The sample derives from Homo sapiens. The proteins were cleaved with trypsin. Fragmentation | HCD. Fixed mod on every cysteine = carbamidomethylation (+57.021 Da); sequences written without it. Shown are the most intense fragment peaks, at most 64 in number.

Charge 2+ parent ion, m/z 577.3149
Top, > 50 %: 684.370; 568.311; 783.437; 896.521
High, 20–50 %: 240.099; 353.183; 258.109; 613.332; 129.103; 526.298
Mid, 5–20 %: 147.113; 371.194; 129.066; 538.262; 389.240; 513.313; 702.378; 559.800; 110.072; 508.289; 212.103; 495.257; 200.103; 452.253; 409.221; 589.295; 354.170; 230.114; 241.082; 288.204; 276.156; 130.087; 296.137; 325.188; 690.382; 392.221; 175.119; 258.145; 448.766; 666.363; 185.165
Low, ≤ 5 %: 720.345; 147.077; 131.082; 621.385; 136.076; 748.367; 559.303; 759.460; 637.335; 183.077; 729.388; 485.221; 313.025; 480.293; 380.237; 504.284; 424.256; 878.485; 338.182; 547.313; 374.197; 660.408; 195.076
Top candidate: Q[Deamidated]QLVASHLEK (tentative); or QQ[Deamidated]LVASHLEK (tentative)
Positional isomers that this scan does not fully resolve.
Protein match: Dynactin subunit 2 (DCTN2, Q13561)
Residues: 147-156
Measured neutral mass: 1152.615 Da
Peak annotations under the best match: 110.072 = Imm-H; 129.103 = y1-18; 130.087 = y1-17; 147.113 = y1; 230.114 = a2; 240.099 = b2-18; 241.082 = b2-17; 258.109 = b2; 258.145 = y2-18; 276.156 = y2; 296.137 = int. ASH; 338.182 = int. SHL; 353.183 = b3-18; 354.170 = b3-17; 371.194 = b3; 374.197 = b7-18^2; 389.240 = y3; 392.221 = y7^2; 409.221 = int. ASHL; 448.766 = y8^2; 452.253 = b4-18; 495.257 = b9-18^2; 504.284 = y9-17^2; 508.289 = y4-18; 526.298 = y4; 568.311 = precursor-18^2; 613.332 = y5; 666.363 = y6-18; 684.370 = y6; 748.367 = b7-17; 783.437 = y7; 896.521 = y8